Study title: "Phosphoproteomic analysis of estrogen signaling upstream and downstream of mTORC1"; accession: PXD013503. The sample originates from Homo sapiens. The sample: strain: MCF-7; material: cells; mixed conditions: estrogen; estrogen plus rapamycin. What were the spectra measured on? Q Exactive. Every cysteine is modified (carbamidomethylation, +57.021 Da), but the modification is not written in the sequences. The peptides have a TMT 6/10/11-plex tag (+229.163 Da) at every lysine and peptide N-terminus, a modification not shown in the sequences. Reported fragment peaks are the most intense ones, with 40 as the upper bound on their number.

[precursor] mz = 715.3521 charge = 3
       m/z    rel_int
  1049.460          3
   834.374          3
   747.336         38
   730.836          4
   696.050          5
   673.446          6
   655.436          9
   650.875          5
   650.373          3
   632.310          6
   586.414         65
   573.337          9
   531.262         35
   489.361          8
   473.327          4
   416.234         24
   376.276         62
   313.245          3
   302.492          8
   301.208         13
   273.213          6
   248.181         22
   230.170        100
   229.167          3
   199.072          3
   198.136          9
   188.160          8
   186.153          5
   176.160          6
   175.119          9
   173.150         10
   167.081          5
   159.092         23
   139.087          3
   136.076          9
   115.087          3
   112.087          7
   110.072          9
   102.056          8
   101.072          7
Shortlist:
1. ADDTDSQSWRS[Phospho]PLK 0.85
2. ADDTDSQS[Phospho]WRSPLK 0.10
The doubt is over which residue is modified.
Modified residues: phosphorylation on S11
Theoretical neutral mass: 2143.0353 Da
Error: -0.4 ppm
Intensity explained: 73%
Backbone bonds with an ion: 10 of 13
Peaks accounted for (first sequence):
mz,ion
101.07,imm. Q
112.09,imm. R-NH3
159.09,imm. W
230.17,whole tag
273.21,a1
301.21,b1
376.28,y1
416.23,b2
489.36,y2
531.26,b3
586.41,y3
632.31,b4
650.37,y9-H3PO4 2+
655.44,y4-H3PO4
730.84,b11-H3PO4 2+
747.34,b5
834.37,b6
1049.46,b8